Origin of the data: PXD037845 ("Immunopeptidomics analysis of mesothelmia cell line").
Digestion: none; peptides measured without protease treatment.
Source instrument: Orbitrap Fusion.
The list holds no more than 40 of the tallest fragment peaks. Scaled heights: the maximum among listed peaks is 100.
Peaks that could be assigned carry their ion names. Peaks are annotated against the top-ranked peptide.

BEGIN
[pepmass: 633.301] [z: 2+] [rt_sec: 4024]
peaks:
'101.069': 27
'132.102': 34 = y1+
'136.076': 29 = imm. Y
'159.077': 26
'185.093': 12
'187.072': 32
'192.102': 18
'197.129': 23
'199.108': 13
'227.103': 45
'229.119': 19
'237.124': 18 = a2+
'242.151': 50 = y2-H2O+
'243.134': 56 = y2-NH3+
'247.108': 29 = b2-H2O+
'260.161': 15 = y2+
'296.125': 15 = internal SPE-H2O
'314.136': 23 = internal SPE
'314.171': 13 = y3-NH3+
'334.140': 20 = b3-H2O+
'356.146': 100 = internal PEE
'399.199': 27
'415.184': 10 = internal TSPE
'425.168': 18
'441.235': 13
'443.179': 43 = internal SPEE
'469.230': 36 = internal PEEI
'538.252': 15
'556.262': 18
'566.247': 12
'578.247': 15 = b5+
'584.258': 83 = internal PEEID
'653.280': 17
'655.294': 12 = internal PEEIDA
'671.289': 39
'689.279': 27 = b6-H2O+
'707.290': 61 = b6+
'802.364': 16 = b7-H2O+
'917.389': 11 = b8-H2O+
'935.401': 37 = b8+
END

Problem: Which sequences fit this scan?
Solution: YTSPEEIDAQL
Chance of being right: 99%